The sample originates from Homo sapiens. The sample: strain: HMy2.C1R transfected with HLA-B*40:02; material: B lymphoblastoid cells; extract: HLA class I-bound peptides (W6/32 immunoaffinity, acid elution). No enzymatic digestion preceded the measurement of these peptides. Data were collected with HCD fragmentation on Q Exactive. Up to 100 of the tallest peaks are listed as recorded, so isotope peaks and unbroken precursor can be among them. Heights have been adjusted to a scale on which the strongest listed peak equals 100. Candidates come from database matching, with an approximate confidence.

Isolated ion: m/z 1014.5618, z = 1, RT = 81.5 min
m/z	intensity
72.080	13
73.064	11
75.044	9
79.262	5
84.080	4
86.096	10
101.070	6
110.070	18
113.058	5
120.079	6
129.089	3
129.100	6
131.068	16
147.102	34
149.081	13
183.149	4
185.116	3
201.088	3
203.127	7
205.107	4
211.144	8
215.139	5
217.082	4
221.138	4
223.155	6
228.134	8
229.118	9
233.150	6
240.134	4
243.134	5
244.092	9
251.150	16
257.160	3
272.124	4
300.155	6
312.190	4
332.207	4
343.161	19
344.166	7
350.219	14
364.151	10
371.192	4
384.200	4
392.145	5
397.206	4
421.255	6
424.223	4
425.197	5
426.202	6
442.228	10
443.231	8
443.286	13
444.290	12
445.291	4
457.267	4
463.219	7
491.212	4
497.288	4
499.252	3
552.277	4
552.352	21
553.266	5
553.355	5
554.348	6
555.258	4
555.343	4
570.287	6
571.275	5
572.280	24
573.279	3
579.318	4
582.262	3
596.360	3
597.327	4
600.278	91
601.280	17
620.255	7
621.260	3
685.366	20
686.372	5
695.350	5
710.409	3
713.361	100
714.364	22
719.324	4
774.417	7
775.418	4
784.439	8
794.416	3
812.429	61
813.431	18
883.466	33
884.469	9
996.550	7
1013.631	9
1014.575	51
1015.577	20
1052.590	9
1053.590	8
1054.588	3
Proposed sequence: SEFVHIVAI
How sure: 99%
Mods: none
Molecular formula: C48H75N11O13
Explained intensity: 53%
Cleavages seen: 7 of 8
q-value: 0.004
Species: Homo sapiens
Measured neutral mass: 1013.555 Da
Residues whose order the peaks leave open: S1-E2
Identified fragments:
b6 713.361
b5 600.278
b7 812.429
b8 883.466
a5 572.280
b6 isotope 714.364
y5 552.352
a6 685.366
b7 isotope 813.431
imm. H 110.070
b5 isotope 601.280
int(HI) 251.150
int(VHI) 350.219
imm. V 72.080
imm. L/I 86.096
b3 364.151
b8 isotope 884.469
a7 784.439
parent-H2O 996.550
b4 463.219
imm. F 120.079
int(HIVA) 421.255
int(HI-CO) 223.155
y5 isotope 553.355
b6-H2O 695.350
a6 isotope 686.372
int(FVHI) 497.288
b2 217.082
int(FVH) 384.200
a5 isotope 573.279
b7-H2O 794.416
b5-H2O 582.262